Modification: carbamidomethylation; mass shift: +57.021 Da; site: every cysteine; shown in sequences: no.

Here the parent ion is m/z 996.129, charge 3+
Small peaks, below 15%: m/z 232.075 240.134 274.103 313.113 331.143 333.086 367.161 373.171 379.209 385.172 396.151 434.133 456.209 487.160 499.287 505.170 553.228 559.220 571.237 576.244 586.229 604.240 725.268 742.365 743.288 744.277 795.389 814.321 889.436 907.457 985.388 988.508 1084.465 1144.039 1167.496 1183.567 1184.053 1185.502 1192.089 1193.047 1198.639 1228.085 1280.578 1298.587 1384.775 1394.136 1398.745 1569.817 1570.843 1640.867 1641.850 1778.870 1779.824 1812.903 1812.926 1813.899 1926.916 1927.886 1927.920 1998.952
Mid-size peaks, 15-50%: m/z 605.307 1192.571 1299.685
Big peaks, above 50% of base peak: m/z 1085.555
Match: VTGDCAPGTEAN[+0.9840]GDAGNVTLPVFHPEFGR 0.80
Neutral mass: 2985.365 Da
Fragment assignments:
y3 379.209
y5 605.307
y6 742.365
y7 889.436
y8 988.508
y9 1085.555
y10 1198.639
y11 1299.685
y12 1398.745
y14 1569.817
y15 1640.867
y17 1812.903
y18 1927.920
y19 1998.952
y23^2 1192.089
b4 373.171
b6 604.240
y23-NH3^2 1183.567
y25-H2O^2 1298.587
b3-H2O 240.134
b6-H2O 586.229
a6 576.244
CA internal 232.075
TGD internal 274.103
GDC internal 333.086
PGTE internal 385.172
TGDC internal 434.133
PGTEA internal 456.209
PGTEAN[+0.9840] internal 571.237

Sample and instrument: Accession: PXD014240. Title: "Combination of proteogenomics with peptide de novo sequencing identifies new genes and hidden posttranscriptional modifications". The sample material stems from Sordaria macrospora. Sample conditions: strain: R19027 (wild type); genotype: wild type; genome: PRJNA391581; material: mycelium; time: 7 days; medium: BMM liquid medium; method: trypsin digestion, pH 8. The peptides come from proteins digested with trypsin.